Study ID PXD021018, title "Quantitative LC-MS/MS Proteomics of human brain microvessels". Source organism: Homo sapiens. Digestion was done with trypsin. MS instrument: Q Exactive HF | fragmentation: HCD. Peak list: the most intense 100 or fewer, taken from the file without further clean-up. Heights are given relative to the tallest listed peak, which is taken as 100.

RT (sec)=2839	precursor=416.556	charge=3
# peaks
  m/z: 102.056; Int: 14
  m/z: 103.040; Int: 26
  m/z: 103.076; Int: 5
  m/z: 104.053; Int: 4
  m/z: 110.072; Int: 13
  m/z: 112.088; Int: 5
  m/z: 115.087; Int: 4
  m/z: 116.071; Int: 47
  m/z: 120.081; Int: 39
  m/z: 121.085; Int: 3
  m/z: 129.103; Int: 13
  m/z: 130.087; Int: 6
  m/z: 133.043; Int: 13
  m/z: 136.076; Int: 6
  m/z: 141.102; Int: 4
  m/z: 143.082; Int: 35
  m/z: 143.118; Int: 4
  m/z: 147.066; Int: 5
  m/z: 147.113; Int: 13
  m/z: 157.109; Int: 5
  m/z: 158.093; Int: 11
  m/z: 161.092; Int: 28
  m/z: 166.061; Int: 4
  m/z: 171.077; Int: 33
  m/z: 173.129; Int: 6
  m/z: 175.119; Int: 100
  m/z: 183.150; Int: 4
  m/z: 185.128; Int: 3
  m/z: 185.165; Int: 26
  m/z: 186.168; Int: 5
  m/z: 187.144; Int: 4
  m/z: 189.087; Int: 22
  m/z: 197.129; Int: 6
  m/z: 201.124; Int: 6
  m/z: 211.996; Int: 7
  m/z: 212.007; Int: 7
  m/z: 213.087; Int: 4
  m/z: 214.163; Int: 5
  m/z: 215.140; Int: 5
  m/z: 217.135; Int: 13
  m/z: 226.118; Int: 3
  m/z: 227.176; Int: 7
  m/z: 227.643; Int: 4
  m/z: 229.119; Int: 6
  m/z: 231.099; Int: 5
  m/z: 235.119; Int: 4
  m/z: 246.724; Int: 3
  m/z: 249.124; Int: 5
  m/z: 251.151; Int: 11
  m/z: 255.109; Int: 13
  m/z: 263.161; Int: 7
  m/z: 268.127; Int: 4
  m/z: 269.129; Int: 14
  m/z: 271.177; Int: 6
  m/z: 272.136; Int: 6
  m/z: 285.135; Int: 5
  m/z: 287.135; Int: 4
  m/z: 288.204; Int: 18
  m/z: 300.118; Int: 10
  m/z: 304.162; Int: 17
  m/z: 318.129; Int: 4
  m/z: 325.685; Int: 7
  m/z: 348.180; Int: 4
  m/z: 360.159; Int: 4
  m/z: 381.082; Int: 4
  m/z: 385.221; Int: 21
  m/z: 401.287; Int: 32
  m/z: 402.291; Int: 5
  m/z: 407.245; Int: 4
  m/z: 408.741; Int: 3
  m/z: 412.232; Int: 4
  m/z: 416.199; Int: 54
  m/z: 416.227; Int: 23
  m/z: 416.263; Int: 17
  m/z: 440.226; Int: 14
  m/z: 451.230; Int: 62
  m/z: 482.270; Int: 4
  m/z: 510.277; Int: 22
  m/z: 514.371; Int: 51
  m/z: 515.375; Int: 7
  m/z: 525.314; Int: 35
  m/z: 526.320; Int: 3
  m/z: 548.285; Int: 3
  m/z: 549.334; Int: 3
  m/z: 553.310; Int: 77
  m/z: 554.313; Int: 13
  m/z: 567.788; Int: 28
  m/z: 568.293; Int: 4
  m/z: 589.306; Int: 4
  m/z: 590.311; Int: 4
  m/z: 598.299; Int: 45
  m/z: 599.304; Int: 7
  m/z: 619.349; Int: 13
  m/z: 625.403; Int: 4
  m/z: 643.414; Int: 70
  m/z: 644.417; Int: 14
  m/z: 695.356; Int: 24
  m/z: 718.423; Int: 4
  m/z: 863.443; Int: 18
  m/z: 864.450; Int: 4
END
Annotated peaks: y1 +R 175.119, y2 +E 304.162, y3 +F 451.230, y3^2+ 226.118, y4 +F 598.299, y5 +P 695.356, y5^2+ 348.180, y7 +PA 863.443, y8^2+ +R 510.277, y9^2+ +D 567.788, b2 +ID 229.119, b3 +R 385.221, b4 +P 482.270, b5 +A 553.310, b6^2+ +P 325.685, y1-18 157.109, y1-17 158.093, y2-17 287.135, a2 201.124, a5 525.314, internal-DRPA 440.226, immonium E 102.056, immonium R-17 112.088, immonium F 120.081, immonium F M+1 121.085, a5 M+1 526.320, b5 M+1 554.313, y9^2+ M+1 568.293, y4 M+1 599.304, y7 M+1 864.450
Peptide call: IDRPAPFFER (high, 99%)
Formula: C58H86N16O15; Monoisotopic mass: 1246.6459 Da; Explained intensity: 42%; Protein's organism: Homo sapiens; Specificity: one end was not made by the enzyme; Residues whose order the peaks leave open: none